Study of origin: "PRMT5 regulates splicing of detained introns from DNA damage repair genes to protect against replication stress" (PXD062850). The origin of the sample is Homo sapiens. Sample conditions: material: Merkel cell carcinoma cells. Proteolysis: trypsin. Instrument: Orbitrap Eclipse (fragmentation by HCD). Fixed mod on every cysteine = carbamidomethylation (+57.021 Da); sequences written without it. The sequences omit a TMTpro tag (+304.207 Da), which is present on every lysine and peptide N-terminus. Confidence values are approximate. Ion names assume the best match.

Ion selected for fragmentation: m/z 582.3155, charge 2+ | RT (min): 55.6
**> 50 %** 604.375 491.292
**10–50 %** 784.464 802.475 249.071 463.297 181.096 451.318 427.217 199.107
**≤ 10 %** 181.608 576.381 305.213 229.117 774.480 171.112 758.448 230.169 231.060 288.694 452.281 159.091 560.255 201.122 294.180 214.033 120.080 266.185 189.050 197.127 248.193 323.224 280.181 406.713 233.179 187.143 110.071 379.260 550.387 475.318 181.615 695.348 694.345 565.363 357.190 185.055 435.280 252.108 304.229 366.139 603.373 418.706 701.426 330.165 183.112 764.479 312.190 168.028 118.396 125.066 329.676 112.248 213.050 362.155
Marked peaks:
249.071	y2 +DD
362.155	y3 +I
560.255	y5 +PT
491.292	b1 +W
604.375	b2 +L
701.426	b3 +P
802.475	b4 +T
231.060	y2-H2O
784.464	b4-H2O
463.297	a1
576.381	a2
774.480	a4
171.112	PT-CO internal
181.096	PT-H2O internal
199.107	PT internal
201.122	ID-CO internal
229.117	ID internal
294.180	LPT-H2O internal
312.190	LPT internal
330.165	TID internal
427.217	PTID internal
159.091	immonium W
305.213	whole tag
Interpretation: WLPTIDD
Chance of being right: 0.90
Molecular formula: C48[13C]7H83N9[15N]2O16 | Share of listed intensity explained: 74% | Protein: WD repeat-containing protein 82 (WDR82, Q6UXN9) | Protein positions: 307-313 | Taxon: Homo sapiens | Measured neutral mass: 1162.616 Da | Peptide ends: one end was not made by the enzyme | Residues the ladder does not order: none